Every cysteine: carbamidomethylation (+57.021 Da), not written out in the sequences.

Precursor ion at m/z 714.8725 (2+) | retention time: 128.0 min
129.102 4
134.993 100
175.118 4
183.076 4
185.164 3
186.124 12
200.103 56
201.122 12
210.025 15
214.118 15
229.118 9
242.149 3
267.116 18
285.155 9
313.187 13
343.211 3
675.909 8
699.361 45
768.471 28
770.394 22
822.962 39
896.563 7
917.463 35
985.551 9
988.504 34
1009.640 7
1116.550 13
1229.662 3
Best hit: AQLQAFAPMQPAR - very strong
Calculated mass: 1427.7344 Da | Precursor error: -2.7 ppm | Intensity explained: 45% | Bonds covered: 8 of 12 | Source protein: Coenzyme PQQ synthesis protein B (pqqB, Q88QV5) | Residues: 62-74
Ions assigned:
129.102 4 unassigned
134.993 100 unassigned
175.118 4 y1
183.076 4 b2-NH3
185.164 3 unassigned
186.124 12 unassigned
200.103 56 b2
201.122 12 unassigned
210.025 15 unassigned
214.118 15 unassigned
229.118 9 unassigned
242.149 3 int QL
267.116 18 unassigned
285.155 9 unassigned
313.187 13 b3
343.211 3 y3
675.909 8 unassigned
699.361 45 y6
768.471 28 unassigned
770.394 22 y7
822.962 39 unassigned
896.563 7 unassigned
917.463 35 y8
985.551 9 unassigned
988.504 34 y9
1009.640 7 unassigned
1116.550 13 y10
1229.662 3 y11

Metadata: Species of origin: Pseudomonas putida KT2440. Recorded for this sample: strain: PaW85 (KT2440 isogenic); material: whole cells; genotype: truA deletion; medium: M9 glucose + casamino acids; time: mid-log phase. The proteins were cleaved with trypsin. MS instrument: LTQ Orbitrap XL.